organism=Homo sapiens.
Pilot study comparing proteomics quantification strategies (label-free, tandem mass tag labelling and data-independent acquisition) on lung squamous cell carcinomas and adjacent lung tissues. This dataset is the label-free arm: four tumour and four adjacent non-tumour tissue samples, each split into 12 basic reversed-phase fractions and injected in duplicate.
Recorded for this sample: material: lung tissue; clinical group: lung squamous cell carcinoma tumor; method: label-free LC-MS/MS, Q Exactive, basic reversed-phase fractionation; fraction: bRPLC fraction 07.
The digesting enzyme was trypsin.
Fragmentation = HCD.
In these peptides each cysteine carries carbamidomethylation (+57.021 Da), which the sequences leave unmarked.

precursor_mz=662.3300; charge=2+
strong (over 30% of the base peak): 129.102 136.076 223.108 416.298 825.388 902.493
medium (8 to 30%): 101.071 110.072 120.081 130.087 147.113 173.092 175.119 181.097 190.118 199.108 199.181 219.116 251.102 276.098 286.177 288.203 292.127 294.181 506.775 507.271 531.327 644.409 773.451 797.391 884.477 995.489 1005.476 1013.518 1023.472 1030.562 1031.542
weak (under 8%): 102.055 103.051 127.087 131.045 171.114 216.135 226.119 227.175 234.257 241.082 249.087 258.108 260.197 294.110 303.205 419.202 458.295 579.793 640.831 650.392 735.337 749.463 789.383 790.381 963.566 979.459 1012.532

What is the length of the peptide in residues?
The peptide has 10 residues.

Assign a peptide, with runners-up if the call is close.
[Carbamyl]-SYQEELDKLR - 99%

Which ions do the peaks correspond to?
[(101.07, "Imm-Q"), (102.06, "Imm-E"), (103.05, "a1"), (131.05, "b1"), (136.08, "Imm-Y"), (175.12, "y1"), (258.11, "int QE"), (276.10, "b2-H2O"), (288.20, "y2"), (292.13, "int YQ"), (294.11, "b2"), (416.30, "y3"), (506.78, "y8-H2O²⁺"), (507.27, "y8-NH3²⁺"), (531.33, "y4"), (644.41, "y5"), (773.45, "y6"), (884.48, "y7-H2O"), (902.49, "y7"), (1013.52, "y8-NH3"), (1030.56, "y8")]

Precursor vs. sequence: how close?
Since the calculated m/z is 662.3306, the error works out to -0.9 ppm.

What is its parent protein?
FK506-binding protein 15 (FKBP15, Q5T1M5), residues 767 to 776.